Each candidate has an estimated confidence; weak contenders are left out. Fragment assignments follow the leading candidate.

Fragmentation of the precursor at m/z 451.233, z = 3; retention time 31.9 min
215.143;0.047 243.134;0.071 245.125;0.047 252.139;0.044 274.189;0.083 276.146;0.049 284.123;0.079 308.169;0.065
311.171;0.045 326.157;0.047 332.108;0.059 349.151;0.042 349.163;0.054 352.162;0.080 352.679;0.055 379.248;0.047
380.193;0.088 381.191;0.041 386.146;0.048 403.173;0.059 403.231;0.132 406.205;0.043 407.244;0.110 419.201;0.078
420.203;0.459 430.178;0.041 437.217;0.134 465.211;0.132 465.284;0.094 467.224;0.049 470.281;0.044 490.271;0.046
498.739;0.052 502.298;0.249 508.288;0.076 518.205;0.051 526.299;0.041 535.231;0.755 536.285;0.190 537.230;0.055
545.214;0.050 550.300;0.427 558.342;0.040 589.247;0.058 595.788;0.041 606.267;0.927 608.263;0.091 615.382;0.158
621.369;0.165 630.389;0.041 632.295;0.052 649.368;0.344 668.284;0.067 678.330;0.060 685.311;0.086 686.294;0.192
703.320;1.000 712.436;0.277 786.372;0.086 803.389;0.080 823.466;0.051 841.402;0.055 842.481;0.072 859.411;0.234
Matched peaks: {"243.134": "b2", "284.123": "int(PAD)", "352.162": "y6(2+)", "380.193": "int(EIH)", "403.173": "y3-17", "420.203": "y3", "437.217": "int(EIHG)", "498.739": "y9(2+)", "518.205": "y4-17", "535.231": "y4", "550.300": "b5", "589.247": "y5-17", "606.267": "y5", "621.369": "a6", "649.368": "b6", "685.311": "y6-18", "686.294": "y6-17", "703.320": "y6", "841.402": "y8-18", "859.411": "y8"}
Possible identities: {"IEIHGVPADC[+71.0371]AR": 0.99}
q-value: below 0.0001 | Source protein: 1-phosphatidylinositol 4,5-bisphosphate phosphodiesterase delta-3 (PLCD3, Q8N3E9) | Position in protein: 690-701 | Protein's organism: Homo sapiens
Looks chimeric with: AAFSKDESKEPIVEVR/4 at m/z 451.99, with y2 274.189, y3 403.231, y4 502.298, y5 615.382, y6 712.436

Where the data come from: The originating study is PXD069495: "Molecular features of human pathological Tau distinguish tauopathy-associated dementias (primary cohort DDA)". The analysed material came from Homo sapiens. Sample conditions: material: cerebral cortex; clinical group: Alzheimer disease; extract: sarkosyl-insoluble fraction. Proteins were digested with trypsin. The spectra were recorded on timsTOF Pro.